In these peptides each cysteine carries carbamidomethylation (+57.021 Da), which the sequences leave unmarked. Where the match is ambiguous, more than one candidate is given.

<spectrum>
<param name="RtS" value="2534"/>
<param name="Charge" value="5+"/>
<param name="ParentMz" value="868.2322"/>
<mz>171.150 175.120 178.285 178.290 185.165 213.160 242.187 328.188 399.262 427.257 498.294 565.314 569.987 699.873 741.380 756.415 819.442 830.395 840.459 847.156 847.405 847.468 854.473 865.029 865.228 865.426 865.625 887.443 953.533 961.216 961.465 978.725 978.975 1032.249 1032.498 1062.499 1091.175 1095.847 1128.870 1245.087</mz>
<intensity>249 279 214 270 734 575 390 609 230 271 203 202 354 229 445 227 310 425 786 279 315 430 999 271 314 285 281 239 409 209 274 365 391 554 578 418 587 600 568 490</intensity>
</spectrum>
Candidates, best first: unknown

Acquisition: Biological source: Escherichia coli. The study examines how the 30S ribosomal subunit is recruited to mRNAs by ribosomal protein bS1 and RNA polymerase, combining cryo-EM, single-molecule fluorescence and whole-cell cross-linking mass spectrometry. These runs are peptide size-exclusion fractions of one cross-linked E. coli sample enriched by RNA polymerase (RpoB) pull-down, each injected once or twice. The sample: fraction: peptide SEC fraction 5. Digestion protease: trypsin. Acquisition details: instrument Orbitrap Fusion Lumos, fragmentation HCD.